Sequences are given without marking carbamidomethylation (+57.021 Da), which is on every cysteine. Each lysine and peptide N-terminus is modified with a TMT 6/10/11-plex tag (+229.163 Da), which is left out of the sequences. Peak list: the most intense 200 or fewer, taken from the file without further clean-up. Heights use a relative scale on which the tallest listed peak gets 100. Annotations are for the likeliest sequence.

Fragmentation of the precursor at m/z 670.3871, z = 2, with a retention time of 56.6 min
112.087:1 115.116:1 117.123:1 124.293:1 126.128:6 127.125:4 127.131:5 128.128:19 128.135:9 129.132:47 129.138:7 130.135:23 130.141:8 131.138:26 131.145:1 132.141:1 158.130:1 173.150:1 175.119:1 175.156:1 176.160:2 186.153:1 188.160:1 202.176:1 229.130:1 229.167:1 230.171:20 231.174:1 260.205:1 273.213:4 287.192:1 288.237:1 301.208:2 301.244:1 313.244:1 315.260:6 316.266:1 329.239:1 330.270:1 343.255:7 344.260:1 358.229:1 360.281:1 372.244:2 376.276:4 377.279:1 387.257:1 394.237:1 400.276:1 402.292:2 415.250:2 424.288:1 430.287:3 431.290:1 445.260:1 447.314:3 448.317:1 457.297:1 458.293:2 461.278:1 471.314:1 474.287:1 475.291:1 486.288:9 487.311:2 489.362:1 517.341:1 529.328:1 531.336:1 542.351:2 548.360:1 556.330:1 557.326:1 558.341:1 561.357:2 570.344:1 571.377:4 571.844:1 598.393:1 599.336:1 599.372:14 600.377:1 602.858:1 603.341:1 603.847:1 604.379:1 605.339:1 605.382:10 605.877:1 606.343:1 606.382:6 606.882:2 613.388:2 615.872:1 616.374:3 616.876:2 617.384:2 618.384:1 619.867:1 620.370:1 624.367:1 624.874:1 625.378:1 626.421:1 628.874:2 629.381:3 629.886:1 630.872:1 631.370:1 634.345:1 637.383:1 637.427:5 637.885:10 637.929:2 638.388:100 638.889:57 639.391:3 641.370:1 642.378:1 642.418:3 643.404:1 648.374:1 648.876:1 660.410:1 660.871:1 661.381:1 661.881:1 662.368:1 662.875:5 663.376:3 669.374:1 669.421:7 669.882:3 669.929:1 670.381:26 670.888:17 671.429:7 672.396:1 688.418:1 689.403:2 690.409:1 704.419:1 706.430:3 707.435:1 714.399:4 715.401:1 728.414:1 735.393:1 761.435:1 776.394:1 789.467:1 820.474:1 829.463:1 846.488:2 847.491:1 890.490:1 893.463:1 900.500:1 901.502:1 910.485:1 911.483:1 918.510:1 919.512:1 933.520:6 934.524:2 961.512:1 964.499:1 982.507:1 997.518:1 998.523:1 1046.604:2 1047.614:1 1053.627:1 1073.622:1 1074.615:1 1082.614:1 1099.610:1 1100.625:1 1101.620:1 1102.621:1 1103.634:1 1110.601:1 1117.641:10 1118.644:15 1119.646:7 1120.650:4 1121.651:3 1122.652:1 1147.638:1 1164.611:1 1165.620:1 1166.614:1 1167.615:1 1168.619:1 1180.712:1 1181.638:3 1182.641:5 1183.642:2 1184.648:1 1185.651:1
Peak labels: 638.388 (precursor-CH4SO++); 638.889 (precursor-CH4SO++ isotope); 129.132 (reporter ion); 670.381 (precursor++); 131.138 (reporter ion); 130.135 (reporter ion); 230.171 (tag ion); 128.128 (reporter ion); 670.888 (precursor++ isotope); 605.382 (y4); 128.135 (reporter ion); 130.141 (reporter ion); 343.255 (b1); 129.138 (reporter ion); 126.128 (reporter ion); 606.382 (y4 isotope); 933.520 (y8-CH4SO); 315.260 (a1); 127.131 (reporter ion); 376.276 (y1); 127.125 (reporter ion); 706.430 (y5); 447.314 (y2); 430.287 (b2); 639.391 (precursor-CH4SO++ 2nd isotope); 846.488 (y7-CH4SO); 934.524 (y8-CH4SO isotope); 402.292 (a2); 487.311 (b3); 689.403 (y5-NH3); 997.518 (y8); 231.174 (tag ion isotope); 829.463 (b7-CH4SO); 900.500 (b8-CH4SO); 707.435 (y5 isotope); 548.360 (y3); 789.467 (y6-CH4SO); 661.381 (precursor-H2O++); 316.266 (a1 isotope); 570.344 (b4-CH4SO); 661.881 (precursor-H2O++ isotope); 344.260 (b1 isotope); 728.414 (b6-CH4SO); 847.491 (y7-CH4SO isotope); 634.345 (b4); 448.317 (y2 isotope); 132.141 (reporter ion isotope); 998.523 (y8 isotope); 531.336 (y3-NH3); 431.290 (b2 isotope); 910.485 (y7); 606.343 (a4); 131.145 (reporter ion); 377.279 (y1 isotope); 690.409 (y5-NH3 isotope); 735.393 (b5); 911.483 (y7 isotope); 964.499 (b8); 893.463 (b7); 688.418 (y5-H2O); 901.502 (b8-CH4SO isotope)
Match: LSGM(+15.99)TGTAK (probable)
Modified residues: oxidation on M4
Monoisotopic mass: 1338.7583 Da
Intensity explained: 67%
Bonds covered: 8 of 8
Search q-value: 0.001
Species: Synechococcus elongatus
Order not shown by the fragments: none

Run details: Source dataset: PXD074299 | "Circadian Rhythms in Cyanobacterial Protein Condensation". The sample comes from Synechococcus elongatus PCC 7942 = FACHB-805. Sample conditions: strain: PCC 7942; time: dusk; extract: soluble supernatant fraction. Enzyme used for proteolysis: trypsin. Acquisition details: instrument Orbitrap Fusion Lumos, fragmentation HCD.